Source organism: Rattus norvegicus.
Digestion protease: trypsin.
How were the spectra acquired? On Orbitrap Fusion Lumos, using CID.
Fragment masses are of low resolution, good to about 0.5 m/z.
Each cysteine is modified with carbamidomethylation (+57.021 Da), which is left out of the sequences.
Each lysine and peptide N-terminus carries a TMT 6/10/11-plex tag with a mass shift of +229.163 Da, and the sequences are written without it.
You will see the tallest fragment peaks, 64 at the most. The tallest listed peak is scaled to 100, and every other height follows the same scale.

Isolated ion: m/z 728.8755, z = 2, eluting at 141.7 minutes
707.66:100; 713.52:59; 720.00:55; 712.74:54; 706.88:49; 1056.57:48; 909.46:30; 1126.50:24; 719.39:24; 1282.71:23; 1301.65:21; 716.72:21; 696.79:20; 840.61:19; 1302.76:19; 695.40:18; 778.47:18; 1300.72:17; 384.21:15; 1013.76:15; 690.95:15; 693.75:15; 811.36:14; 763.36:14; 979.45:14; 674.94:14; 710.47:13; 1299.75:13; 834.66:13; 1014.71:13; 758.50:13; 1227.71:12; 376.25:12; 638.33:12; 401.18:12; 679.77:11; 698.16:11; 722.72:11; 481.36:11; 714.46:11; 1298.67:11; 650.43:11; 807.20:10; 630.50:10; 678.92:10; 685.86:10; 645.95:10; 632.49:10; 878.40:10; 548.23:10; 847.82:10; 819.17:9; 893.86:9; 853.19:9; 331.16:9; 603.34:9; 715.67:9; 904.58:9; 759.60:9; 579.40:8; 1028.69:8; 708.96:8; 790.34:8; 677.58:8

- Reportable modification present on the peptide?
  None.

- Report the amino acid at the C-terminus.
  R = arginine.

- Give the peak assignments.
  401.18 y3 +PER, 548.23 y4 +F, 878.40 y7 +AQM, 979.45 y8 +T, 1126.50 y9 +F, 331.16 b1 +T, 579.40 b3 +FT, 650.43 b4 +A, 778.47 b5 +Q, 909.46 b6 +M, 1056.57 b7 +F, 1282.71 b9 +PE, 384.21 y3-17, 790.34 y6-17, 720.00 precursor-18(2+)

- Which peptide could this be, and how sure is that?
  TFTAQMFPER, probability 99%

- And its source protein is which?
  Hydroxyacid-oxoacid transhydrogenase, mitochondrial (Adhfe1, Q4QQW3), residues 370 to 379.

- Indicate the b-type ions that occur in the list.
  b1, b3, b4, b5, b6, b7 and b9.

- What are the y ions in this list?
  y3, y4, y7, y8 and y9.

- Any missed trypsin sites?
  The peptide contains none.